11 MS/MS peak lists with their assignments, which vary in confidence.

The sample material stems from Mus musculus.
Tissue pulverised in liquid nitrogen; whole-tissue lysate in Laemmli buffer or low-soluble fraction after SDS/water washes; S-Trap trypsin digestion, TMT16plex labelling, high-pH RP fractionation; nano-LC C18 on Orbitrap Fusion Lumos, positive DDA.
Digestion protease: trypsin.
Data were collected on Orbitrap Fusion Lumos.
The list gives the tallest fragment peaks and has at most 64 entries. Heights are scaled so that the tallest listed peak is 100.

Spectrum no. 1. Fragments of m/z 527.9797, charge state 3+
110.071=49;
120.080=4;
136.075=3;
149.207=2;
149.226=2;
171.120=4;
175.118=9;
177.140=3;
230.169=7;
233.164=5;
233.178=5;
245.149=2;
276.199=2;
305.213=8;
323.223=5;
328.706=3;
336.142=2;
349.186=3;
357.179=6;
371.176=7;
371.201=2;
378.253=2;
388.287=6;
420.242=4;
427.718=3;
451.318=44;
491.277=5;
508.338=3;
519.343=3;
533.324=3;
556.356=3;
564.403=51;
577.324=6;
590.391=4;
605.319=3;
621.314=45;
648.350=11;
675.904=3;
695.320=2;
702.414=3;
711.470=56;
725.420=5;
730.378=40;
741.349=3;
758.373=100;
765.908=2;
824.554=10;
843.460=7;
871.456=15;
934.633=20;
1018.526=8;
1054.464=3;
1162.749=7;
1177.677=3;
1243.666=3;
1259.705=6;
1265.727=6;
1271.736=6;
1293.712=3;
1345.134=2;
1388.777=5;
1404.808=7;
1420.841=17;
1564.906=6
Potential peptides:
1. [TMTpro]-EGNH[Oxidation]LFLK[TMTpro]: about even
Neutral mass: 1580.917 Da
Marked peaks:
| m/z | ion |
|---|---|
| 110.071 | Imm-H |
| 120.080 | Imm-F |
| 305.213 | whole tag |
| 371.176 | b4-NH3++ |
| 427.718 | b5-NH3++ |
| 451.318 | y1 |
| 491.277 | b2 |
| 564.403 | y2 |
| 577.324 | a3 |
| 605.319 | b3 |
| 711.470 | y3 |
| 730.378 | a4 |
| 741.349 | b4-NH3 |
| 758.373 | b4 |
| 824.554 | y4 |
| 843.460 | a5 |
| 871.456 | b5 |
| 1018.526 | b6 |

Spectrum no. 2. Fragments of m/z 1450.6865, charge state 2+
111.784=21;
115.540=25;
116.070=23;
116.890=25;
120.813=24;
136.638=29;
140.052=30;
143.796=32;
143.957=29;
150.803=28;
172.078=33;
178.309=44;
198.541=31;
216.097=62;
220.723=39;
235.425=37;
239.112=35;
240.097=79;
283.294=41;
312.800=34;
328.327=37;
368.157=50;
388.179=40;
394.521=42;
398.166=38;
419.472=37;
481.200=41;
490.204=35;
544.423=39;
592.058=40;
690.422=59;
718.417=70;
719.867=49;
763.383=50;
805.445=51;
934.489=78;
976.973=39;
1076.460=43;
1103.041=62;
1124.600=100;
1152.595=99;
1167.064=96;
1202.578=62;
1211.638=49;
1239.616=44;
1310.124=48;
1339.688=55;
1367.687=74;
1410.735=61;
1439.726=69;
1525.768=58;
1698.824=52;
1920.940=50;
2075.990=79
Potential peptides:
1. [TMTpro]-RQESEAFSQASATSYQQQASQTY: more likely than not
Neutral mass: 2899.358 Da
Marked peaks:
| m/z | ion |
|---|---|
| 388.179 | ASQT internal |
| 690.422 | a3 |
| 718.417 | b3 |
| 763.383 | b11++ |
| 805.445 | b4 |
| 934.489 | b5 |
| 1124.600 | a7 |
| 1152.595 | b7 |
| 1211.638 | a8 |
| 1239.616 | b8 |
| 1339.688 | a9 |
| 1367.687 | b9 |
| 1525.768 | b11 |
| 2075.990 | b16 |

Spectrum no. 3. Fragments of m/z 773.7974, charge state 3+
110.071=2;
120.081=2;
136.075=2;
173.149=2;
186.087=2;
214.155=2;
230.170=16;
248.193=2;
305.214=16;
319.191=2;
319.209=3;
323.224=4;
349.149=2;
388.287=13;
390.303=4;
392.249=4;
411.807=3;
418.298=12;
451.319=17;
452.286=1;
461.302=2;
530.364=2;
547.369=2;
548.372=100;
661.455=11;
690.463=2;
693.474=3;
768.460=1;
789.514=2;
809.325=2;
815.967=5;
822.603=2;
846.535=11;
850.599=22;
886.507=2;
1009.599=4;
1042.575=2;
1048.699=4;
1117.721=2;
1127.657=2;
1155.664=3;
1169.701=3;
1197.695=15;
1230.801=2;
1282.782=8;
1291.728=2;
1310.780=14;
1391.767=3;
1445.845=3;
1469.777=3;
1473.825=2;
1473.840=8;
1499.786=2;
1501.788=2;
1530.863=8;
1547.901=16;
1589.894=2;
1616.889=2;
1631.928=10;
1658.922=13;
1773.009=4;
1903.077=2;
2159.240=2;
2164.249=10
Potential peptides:
1. [+304.2071]-LK[+304.2071]PTC[+45.9877]LYGQLPK[+304.2071]: highly likely
Neutral mass: 2318.370 Da
Marked peaks:
| m/z | ion |
|---|---|
| 136.075 | Imm-Y |
| 186.087 | GQ internal |
| 305.214 | whole tag |
| 349.149 | YGQ internal |
| 390.303 | a1 |
| 418.298 | b1 |
| 451.319 | y1 |
| 530.364 | y2-H2O |
| 548.372 | y2 |
| 661.455 | y3 |
| 789.514 | y4 |
| 822.603 | a2 |
| 846.535 | y5 |
| 850.599 | b2 |
| 886.507 | b10++ |
| 1009.599 | y6 |
| 1048.699 | b4 |
| 1169.701 | a5 |
| 1197.695 | b5 |
| 1282.782 | a6 |
| 1310.780 | b6 |
| 1445.845 | a7 |
| 1469.777 | y10 |
| 1473.840 | b7 |
| 1530.863 | b8 |
| 1658.922 | b9 |

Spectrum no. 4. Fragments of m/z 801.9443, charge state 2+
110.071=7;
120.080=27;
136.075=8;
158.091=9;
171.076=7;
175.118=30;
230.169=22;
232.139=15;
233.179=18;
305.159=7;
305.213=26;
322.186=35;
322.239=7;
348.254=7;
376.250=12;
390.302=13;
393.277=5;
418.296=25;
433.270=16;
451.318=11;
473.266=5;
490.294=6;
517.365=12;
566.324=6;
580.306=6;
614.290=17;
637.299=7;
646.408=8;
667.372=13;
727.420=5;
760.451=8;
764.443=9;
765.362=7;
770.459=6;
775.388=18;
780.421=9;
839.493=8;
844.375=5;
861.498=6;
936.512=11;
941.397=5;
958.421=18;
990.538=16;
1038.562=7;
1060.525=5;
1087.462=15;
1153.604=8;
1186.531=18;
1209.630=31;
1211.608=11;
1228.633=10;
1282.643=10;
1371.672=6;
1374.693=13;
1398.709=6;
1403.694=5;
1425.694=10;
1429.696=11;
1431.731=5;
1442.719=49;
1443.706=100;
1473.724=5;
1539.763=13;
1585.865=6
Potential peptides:
1. [TMTpro]-AW[Trp->Kynurenin]TPVTYTVTR: highly likely
Precursor error: +0.2 ppm
Neutral mass: 1601.874 Da
Marked peaks:
| m/z | ion |
|---|---|
| 136.075 | Imm-Y |
| 158.091 | y1-NH3 |
| 175.118 | y1 |
| 305.213 | whole tag |
| 348.254 | a1 |
| 376.250 | b1 |
| 566.324 | b2 |
| 667.372 | b3 |
| 936.512 | y8 |
| 1209.630 | y10-H2O |

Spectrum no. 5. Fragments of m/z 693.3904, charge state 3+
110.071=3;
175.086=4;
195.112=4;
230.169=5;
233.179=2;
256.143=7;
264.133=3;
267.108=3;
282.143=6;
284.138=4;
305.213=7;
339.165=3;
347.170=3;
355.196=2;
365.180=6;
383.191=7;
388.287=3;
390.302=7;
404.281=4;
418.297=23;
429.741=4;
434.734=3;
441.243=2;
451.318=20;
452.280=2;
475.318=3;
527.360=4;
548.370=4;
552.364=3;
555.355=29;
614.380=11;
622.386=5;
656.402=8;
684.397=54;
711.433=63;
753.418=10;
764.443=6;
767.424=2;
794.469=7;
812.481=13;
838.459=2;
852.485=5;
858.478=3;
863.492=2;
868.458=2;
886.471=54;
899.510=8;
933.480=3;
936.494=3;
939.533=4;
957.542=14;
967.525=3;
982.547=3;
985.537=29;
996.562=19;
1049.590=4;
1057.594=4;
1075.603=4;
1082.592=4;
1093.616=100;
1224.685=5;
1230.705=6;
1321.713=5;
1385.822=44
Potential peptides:
1. [TMTpro]-IHEW[Oxidation]VPPSTPYK[TMTpro]: highly likely
Precursor error: +0.0 ppm
Neutral mass: 2077.149 Da
Marked peaks:
| m/z | ion |
|---|---|
| 110.071 | Imm-H |
| 195.112 | PP internal |
| 264.133 | PPS-H2O internal |
| 267.108 | HE internal |
| 282.143 | PPS internal |
| 305.213 | whole tag |
| 383.191 | PPST internal |
| 390.302 | a1 |
| 418.297 | b1 |
| 434.734 | b4-H2O++ |
| 451.318 | y1 |
| 527.360 | a2 |
| 555.355 | b2 |
| 614.380 | y2 |
| 656.402 | a3 |
| 684.397 | b3 |
| 711.433 | y3 |
| 794.469 | y4-H2O |
| 812.481 | y4 |
| 858.478 | a4 |
| 868.458 | b4-H2O |
| 886.471 | b4 |
| 899.510 | y5 |
| 957.542 | a5 |
| 967.525 | b5-H2O |
| 985.537 | b5 |
| 996.562 | y6 |
| 1075.603 | y7-H2O |
| 1082.592 | b6 |
| 1093.616 | y7 |

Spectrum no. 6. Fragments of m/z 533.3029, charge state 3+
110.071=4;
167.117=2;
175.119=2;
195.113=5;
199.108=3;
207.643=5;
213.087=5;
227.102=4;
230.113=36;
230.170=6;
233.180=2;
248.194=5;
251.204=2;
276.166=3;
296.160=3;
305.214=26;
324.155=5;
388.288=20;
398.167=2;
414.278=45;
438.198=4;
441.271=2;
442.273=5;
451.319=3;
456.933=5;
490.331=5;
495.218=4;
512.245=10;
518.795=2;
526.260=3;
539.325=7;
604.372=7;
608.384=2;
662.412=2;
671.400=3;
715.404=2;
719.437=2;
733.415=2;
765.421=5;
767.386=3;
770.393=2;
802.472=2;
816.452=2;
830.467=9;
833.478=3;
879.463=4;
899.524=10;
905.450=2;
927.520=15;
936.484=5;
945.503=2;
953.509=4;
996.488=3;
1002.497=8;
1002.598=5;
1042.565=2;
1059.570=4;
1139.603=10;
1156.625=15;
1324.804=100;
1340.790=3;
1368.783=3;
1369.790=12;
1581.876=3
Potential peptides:
1. [TMTpro]-HPPENGK[TMTpro]PN: almost certain
Precursor error: -0.0 ppm
Neutral mass: 1596.887 Da
Marked peaks:
| m/z | ion |
|---|---|
| 110.071 | Imm-H |
| 213.087 | y2-NH3 |
| 230.113 | y2 |
| 305.214 | whole tag |
| 324.155 | PPE internal |
| 398.167 | PENG internal |
| 414.278 | a1 |
| 438.198 | PPEN internal |
| 442.273 | b1 |
| 495.218 | PPENG internal |
| 539.325 | b2 |
| 604.372 | NGK[TMTpro] internal |
| 608.384 | a3 |
| 662.412 | y3 |
| 719.437 | y4 |
| 733.415 | ENGK[TMTpro] internal |
| 765.421 | b4 |
| 816.452 | y5-NH3 |
| 830.467 | PENGK[TMTpro] internal |
| 833.478 | y5 |
| 879.463 | b5 |
| 927.520 | PPENGK[TMTpro] internal |
| 936.484 | b6 |
| 945.503 | y6-NH3 |
| 1059.570 | y7 |
| 1139.603 | y8-NH3 |
| 1156.625 | y8 |
| 1340.790 | a7 |
| 1368.783 | b7 |

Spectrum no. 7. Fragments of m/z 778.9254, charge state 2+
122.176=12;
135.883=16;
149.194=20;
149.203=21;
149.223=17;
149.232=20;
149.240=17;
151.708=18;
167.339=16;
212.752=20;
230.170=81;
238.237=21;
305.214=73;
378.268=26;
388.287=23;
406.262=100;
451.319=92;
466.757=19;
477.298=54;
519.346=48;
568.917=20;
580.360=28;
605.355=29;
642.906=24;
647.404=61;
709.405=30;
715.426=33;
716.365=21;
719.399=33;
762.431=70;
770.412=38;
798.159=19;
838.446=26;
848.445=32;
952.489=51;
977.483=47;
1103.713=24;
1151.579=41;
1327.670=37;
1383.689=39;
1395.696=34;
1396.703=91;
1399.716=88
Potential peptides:
1. [TMTpro]-TAQNEEEK[TMTpro]: almost certain
Precursor error: +1.5 ppm
Neutral mass: 1555.836 Da
Marked peaks:
| m/z | ion |
|---|---|
| 305.214 | whole tag |
| 378.268 | a1 |
| 406.262 | b1 |
| 451.319 | y1 |
| 477.298 | b2 |
| 580.360 | y2 |
| 605.355 | b3 |
| 709.405 | y3 |
| 719.399 | b4 |
| 770.412 | prec-NH3++ |
| 838.446 | y4 |
| 848.445 | b5 |
| 952.489 | y5 |
| 977.483 | b6 |
| 1151.579 | y7 |

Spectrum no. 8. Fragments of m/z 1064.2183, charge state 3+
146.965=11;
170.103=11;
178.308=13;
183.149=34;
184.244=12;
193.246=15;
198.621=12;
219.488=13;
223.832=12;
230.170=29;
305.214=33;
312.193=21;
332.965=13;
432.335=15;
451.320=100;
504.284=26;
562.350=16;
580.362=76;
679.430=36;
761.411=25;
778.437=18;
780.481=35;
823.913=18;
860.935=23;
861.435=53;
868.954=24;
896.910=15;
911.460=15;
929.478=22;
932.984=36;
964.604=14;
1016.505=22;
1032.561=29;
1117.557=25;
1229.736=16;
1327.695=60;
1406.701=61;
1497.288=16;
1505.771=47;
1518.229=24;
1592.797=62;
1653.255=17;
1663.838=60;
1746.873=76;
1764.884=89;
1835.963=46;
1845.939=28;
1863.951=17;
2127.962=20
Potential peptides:
1. [+304.2071]-ETSRPNW[+31.9898]AQVSATVPITSC[+45.9877]TVEK[+304.2071]: less likely
Neutral mass: 3189.633 Da
Marked peaks:
| m/z | ion |
|---|---|
| 305.214 | whole tag |
| 312.193 | PIT internal |
| 451.320 | y1 |
| 562.350 | y2-H2O |
| 580.362 | y2 |
| 679.430 | y3 |
| 761.411 | b4-NH3 |
| 778.437 | b4 |
| 780.481 | y4 |
| 823.913 | b12-NH3++ |
| 911.460 | y5-H2O |
| 929.478 | y5 |
| 1016.505 | y6 |
| 1117.557 | y7 |
| 1327.695 | y9 |
| 1406.701 | b9 |
| 1505.771 | b10 |
| 1592.797 | b11 |
| 1663.838 | b12 |
| 1746.873 | b13-H2O |
| 1764.884 | b13 |
| 1835.963 | a14 |
| 1845.939 | b14-H2O |
| 1863.951 | b14 |

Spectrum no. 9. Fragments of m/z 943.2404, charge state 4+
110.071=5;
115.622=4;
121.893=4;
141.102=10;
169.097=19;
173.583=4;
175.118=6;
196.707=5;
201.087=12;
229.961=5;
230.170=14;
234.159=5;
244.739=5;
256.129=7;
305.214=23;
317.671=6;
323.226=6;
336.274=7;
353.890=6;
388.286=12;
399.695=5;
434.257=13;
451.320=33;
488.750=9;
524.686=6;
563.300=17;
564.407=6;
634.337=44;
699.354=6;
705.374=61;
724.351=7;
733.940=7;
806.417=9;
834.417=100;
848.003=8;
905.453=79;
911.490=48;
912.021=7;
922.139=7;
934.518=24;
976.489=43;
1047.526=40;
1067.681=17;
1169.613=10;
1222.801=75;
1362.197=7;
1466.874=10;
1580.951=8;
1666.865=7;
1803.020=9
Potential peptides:
1. [TMTpro]-EEAAEAAAPASQN[Deamidated]GDDLENLEDPEK[TMTpro]LK[TMTpro] isolated at M+2: more likely than not
2. [TMTpro]-EEAAEAAAPASQNGDDLEN[Deamidated]LEDPEK[TMTpro]LK[TMTpro] isolated at M+2: less likely
Neutral mass: 3768.932 Da (M+2 peak)
Marked peaks for the leading candidate:
| m/z | ion |
|---|---|
| 141.102 | AP-CO internal |
| 169.097 | AP internal |
| 201.087 | EA internal |
| 256.129 | PAS internal |
| 305.214 | whole tag |
| 434.257 | b1 |
| 451.320 | y1 |
| 563.300 | b2 |
| 564.407 | y2 |
| 634.337 | b3 |
| 705.374 | b4 |
| 733.940 | y7++ |
| 806.417 | a5 |
| 834.417 | b5 |
| 905.453 | b6 |
| 912.021 | y10++ |
| 976.489 | b7 |
| 1047.526 | b8 |
| 1169.613 | y15++ |
| 1222.801 | y5 |
| 1466.874 | y7 |

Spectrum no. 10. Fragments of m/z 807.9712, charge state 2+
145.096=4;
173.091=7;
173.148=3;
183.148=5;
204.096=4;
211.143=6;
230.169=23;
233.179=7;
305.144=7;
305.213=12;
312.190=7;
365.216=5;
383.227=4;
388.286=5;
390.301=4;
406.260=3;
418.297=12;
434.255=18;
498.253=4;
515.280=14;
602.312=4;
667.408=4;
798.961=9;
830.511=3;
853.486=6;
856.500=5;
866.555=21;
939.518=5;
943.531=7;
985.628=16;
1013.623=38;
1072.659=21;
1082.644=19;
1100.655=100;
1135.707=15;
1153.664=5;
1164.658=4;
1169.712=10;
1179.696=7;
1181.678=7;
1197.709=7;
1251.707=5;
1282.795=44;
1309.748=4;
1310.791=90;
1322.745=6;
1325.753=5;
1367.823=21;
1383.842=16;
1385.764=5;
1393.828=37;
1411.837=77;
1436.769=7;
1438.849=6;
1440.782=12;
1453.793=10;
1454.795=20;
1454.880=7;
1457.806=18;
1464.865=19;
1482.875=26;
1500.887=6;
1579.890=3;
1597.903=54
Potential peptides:
1. [TMTpro]-EK[TMTpro]FSPLTAN: almost certain
Precursor error: +0.3 ppm
Neutral mass: 1613.928 Da
Marked peaks:
| m/z | ion |
|---|---|
| 145.096 | TA-CO internal |
| 173.091 | TA internal |
| 183.148 | PL-CO internal |
| 204.096 | y2 |
| 211.143 | PL internal |
| 305.144 | y3 |
| 305.213 | whole tag |
| 312.190 | PLT internal |
| 383.227 | PLTA internal |
| 406.260 | a1 |
| 434.255 | b1 |
| 498.253 | y5-NH3 |
| 515.280 | y5 |
| 602.312 | y6 |
| 667.408 | K[TMTpro]FS internal |
| 798.961 | prec-H2O++ |
| 866.555 | b2 |
| 985.628 | a3 |
| 1013.623 | b3 |
| 1072.659 | a4 |
| 1082.644 | b4-H2O |
| 1100.655 | b4 |
| 1164.658 | y8-NH3 |
| 1169.712 | a5 |
| 1179.696 | b5-H2O |
| 1181.678 | y8 |
| 1197.709 | b5 |
| 1282.795 | a6 |
| 1310.791 | b6 |
| 1383.842 | a7 |
| 1393.828 | b7-H2O |
| 1411.837 | b7 |
| 1454.880 | a8 |
| 1464.865 | b8-H2O |
| 1482.875 | b8 |

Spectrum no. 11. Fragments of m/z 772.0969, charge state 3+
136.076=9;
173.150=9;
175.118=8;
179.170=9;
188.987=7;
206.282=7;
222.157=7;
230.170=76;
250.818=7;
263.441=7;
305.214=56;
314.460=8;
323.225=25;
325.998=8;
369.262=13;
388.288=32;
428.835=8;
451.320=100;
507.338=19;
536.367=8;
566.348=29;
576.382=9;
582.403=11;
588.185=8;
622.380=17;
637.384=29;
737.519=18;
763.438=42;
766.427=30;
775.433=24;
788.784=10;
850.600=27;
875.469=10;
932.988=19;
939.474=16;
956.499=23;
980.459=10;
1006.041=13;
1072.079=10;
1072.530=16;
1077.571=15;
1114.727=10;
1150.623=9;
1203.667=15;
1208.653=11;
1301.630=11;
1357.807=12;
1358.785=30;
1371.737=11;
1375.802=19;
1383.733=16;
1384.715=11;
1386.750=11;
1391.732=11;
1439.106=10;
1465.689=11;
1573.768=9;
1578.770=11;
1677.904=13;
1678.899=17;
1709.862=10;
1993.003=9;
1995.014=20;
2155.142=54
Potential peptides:
1. [TMTpro]-K[TMTpro]LYTEDW[Trp->Kynurenin]EADK[TMTpro]: highly likely
Precursor error: +0.6 ppm
Neutral mass: 2313.269 Da
Marked peaks:
| m/z | ion |
|---|---|
| 136.076 | Imm-Y |
| 305.214 | whole tag |
| 369.262 | b1++ |
| 451.320 | y1 |
| 507.338 | b3++ |
| 566.348 | y2 |
| 622.380 | b5++ |
| 637.384 | y3 |
| 737.519 | b1 |
| 766.427 | y4 |
| 850.600 | b2 |
| 939.474 | y5-NH3 |
| 956.499 | y5 |
| 1114.727 | b4 |
| 1301.630 | y8 |
| 1358.785 | b6 |
| 1677.904 | b8 |
| 1678.899 | b8 13C |